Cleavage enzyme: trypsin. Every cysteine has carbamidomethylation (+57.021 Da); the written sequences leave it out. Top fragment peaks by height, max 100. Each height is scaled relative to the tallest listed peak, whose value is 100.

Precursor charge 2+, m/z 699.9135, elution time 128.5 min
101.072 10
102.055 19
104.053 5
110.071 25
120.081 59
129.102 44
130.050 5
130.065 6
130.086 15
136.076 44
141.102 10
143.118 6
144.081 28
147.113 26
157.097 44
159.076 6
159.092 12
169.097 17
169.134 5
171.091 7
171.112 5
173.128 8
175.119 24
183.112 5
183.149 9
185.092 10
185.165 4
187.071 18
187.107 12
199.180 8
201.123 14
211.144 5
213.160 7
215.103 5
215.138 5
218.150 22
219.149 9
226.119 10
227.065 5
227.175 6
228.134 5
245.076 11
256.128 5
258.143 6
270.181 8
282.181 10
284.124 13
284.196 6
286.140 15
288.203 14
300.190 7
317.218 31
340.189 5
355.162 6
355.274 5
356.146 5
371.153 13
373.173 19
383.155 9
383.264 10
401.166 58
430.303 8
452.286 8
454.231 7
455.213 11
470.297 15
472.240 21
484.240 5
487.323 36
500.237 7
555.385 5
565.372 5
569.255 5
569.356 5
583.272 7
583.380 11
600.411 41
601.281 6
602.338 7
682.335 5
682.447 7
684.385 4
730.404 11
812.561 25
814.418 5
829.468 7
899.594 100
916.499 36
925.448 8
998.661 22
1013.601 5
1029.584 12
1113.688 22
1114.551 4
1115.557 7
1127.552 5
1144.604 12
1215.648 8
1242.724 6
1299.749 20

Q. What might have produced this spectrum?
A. VGEDVSLVLGIVAK (firm, 99%)

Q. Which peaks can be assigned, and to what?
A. 147.113 y1; 218.150 y2; 317.218 y3; 430.303 y4; 487.323 y5; 600.411 y6; 812.561 y8; 899.594 y9; 998.661 y10; 1113.688 y11; 1242.724 y12; 1299.749 y13; 157.097 b2; 286.140 b3; 401.166 b4; 500.237 b5; 130.086 y1-NH3; 201.123 y2-NH3; 300.190 y3-NH3; 470.297 y5-NH3; 583.380 y6-NH3; 682.447 y7-NH3; 383.155 b4-H2O; 569.255 b6-H2O; 682.335 b7-H2O; 129.102 a2; 258.143 a3; 373.173 a4; 472.240 a5; 143.118 int LG-CO; 159.076 int GE-CO; 169.097 int VS-H2O; 171.112 int LG; 185.165 int LV-CO; 187.071 int GE; 187.107 int VS; 213.160 int LV; 215.103 int DV; 227.065 int ED-H2O; 245.076 int ED; 270.181 int VLG; 284.196 int LGI; 383.264 int LVLG; 102.055 imm. E

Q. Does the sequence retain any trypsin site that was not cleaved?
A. No.

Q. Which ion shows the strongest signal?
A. The peak at m/z 899.594 is assigned to y9, which represents the last 9 residues (SLVLGIVAK), charge 1+.